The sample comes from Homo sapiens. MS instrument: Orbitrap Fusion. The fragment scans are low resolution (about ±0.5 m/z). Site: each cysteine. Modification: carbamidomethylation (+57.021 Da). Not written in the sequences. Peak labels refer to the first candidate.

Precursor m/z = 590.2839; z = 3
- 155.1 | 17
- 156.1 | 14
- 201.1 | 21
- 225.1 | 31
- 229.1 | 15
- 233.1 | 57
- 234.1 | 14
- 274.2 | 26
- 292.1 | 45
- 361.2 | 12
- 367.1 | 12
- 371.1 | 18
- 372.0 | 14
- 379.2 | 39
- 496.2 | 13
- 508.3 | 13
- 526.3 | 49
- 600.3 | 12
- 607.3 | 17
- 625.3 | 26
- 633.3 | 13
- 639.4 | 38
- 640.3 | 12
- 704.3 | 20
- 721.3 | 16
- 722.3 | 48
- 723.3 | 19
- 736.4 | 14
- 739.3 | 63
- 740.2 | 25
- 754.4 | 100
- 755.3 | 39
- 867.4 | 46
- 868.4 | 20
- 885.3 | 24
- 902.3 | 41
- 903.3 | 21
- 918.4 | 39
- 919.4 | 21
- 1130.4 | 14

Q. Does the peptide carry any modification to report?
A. Yes, namely a heavy SILAC label on K1 and a heavy SILAC label on K14.

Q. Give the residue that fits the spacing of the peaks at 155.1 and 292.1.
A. The spacing of 137.0 matches histidine (H), whose residue mass is 137.1.

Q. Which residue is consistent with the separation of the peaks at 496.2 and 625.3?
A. The observed gap, 129.1, agrees with the residue mass of glutamate (E), 129.0.

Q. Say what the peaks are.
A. y1 155.1 | y2 292.1 | y3 379.2 | y4 526.3 | y5 639.4 | y6 754.4 | y7 867.4 | b3 367.1 | b4 496.2 | b5 625.3 | b7 902.3 | b9 1130.4 | y2-H2O 274.2 | y3-H2O 361.2 | y6-H2O 736.4 | b5-H2O 607.3 | b6-H2O 721.3 | b6-NH3 722.3 | b7-NH3 885.3 | b8++ or y4-H2O 508.3 | b6 or b12++ 739.3 | y5 isotope 640.3 | b6-NH3 isotope 723.3 | y6 isotope 755.3 | y7 isotope 868.4 | b7 isotope 903.3

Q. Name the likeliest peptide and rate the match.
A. K[Label:13C(6)15N(2)]DDEENYLDLFSHK[Label:13C(6)15N(2)] (very strong)

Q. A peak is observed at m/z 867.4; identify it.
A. You are looking at y7 at m/z 867.4, which corresponds to the last 7 residues (LDLFSHK), charge 1+.